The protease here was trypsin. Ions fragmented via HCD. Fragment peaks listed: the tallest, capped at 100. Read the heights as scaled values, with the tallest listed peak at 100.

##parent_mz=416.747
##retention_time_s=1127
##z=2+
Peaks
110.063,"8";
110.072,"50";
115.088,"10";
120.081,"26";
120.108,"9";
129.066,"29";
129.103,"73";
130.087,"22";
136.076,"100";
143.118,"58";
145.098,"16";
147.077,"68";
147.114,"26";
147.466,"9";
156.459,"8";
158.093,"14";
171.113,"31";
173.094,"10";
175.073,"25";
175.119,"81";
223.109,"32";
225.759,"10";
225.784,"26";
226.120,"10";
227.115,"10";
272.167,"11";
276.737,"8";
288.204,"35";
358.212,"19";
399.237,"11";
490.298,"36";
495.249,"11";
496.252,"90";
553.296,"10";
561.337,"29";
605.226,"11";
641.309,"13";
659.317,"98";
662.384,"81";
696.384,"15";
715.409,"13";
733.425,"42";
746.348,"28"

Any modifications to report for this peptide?
None.

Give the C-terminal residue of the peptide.
Arginine, written R.

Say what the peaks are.
175.119 -> y1, 288.204 -> y2, 490.298 -> y4, 561.337 -> y5, 662.384 -> y6, 733.425 -> y7, 171.113 -> b2, 158.093 -> y1-NH3, 272.167 -> y5-H2O++, 715.409 -> y7-H2O, 358.212 -> y7-H2O++, 143.118 -> a2

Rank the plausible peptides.
VATATTLR, high, 99%

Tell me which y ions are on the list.
y1, y2, y4, y5, y6 and y7.

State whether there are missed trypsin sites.
None were missed.

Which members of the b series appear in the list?
b2.